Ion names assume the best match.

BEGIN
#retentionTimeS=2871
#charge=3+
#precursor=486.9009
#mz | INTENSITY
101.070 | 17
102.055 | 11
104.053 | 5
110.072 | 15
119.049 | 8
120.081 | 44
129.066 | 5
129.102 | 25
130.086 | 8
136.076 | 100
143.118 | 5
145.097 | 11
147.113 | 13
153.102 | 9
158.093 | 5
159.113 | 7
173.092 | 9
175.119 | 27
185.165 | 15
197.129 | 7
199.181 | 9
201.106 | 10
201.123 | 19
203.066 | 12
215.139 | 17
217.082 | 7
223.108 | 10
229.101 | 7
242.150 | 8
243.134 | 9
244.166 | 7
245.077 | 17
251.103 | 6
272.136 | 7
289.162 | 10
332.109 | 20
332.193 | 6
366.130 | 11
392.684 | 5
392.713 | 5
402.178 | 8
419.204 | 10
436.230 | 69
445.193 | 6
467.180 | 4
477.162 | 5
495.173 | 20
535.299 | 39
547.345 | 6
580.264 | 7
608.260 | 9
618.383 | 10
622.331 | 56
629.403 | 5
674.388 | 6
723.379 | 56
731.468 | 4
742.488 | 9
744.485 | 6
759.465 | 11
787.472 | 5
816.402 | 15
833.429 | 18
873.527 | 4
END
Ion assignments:
Q immonium	101.070
E immonium	102.055
F immonium	120.081
Y immonium	136.076
y_1-NH3	158.093
y_1	175.119
internal SD	203.066
internal EL-CO	215.139
internal DE-CO	217.082
a_2	223.108
internal LQ	242.150
internal EL	243.134
internal DE	245.077
b_2	251.103
y_2-NH3	272.136
y_2	289.162
internal SDE	332.109
b_3	366.130
y_3-NH3	419.204
y_3	436.230
internal SDEL	445.193
a_4	467.180
b_4-H2O	477.162
b_4	495.173
y_4	535.299
a_5	580.264
b_5	608.260
y_5	622.331
y_6	723.379
y_7-H2O	833.429
Suggested sequence: YSDELQTSVFNR
Posterior probability: 99%
Modifications: none; Chemical formula: C63H95N17O23; Calculated monoisotopic mass: 1457.6787 Da; Bonds covered: 10 of 11; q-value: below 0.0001; Protein match: Protein HflC (hflC, A0AAE6M656); Order not shown by the fragments: Y1-S2

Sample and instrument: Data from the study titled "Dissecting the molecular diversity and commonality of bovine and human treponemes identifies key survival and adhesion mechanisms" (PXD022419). Recorded for this sample: organism: Treponema phagedenis; material: cell pellet. The digesting enzyme was trypsin. MS instrument: Q Exactive.